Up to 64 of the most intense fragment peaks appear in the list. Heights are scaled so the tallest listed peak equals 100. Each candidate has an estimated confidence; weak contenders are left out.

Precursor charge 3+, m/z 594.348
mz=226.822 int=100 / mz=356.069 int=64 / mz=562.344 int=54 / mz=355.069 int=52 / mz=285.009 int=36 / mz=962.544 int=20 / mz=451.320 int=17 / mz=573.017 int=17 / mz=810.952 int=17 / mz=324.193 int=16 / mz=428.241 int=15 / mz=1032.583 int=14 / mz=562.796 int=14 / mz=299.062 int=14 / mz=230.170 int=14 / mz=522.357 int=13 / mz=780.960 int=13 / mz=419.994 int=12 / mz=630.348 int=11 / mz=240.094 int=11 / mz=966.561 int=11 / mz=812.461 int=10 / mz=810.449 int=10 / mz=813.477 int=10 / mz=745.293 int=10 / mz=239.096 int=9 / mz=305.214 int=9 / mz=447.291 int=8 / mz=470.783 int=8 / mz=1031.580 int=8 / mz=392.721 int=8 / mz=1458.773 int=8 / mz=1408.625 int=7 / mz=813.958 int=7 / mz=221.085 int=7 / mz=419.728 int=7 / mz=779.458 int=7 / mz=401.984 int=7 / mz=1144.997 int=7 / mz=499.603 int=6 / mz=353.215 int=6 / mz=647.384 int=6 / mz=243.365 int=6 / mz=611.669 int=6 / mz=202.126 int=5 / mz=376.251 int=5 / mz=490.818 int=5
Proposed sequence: (tmtpro)-RADHALYQAK(tmtpro)
Estimated confidence: 90%
Mods: a TMTpro tag on the N-terminus and a TMTpro tag on K10
Explained intensity: 15%
Bond coverage: 6 of 9
Protein match: diguanylate cyclase (pleD, Q6MQU2)
Observed mass: 1780.022 Da
Annotation:
m/z 451.320: y1
m/z 522.357: y2
m/z 813.477: y4
m/z 647.384: b3
m/z 324.193: b3++
m/z 392.721: b4++
m/z 428.241: b5++
m/z 630.348: b8++
m/z 419.728: b5-NH3++
m/z 305.214: cleaved tag

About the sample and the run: The biological source of the sample is Bdellovibrio bacteriovorus HD100. Conditions of this sample: strain: HD100 and K-12 MG1655; material: cell pellet; genotype: wild type; medium: Ca/HEPES buffer. Protein digestion was performed with trypsin. Spectra from Orbitrap Fusion Lumos.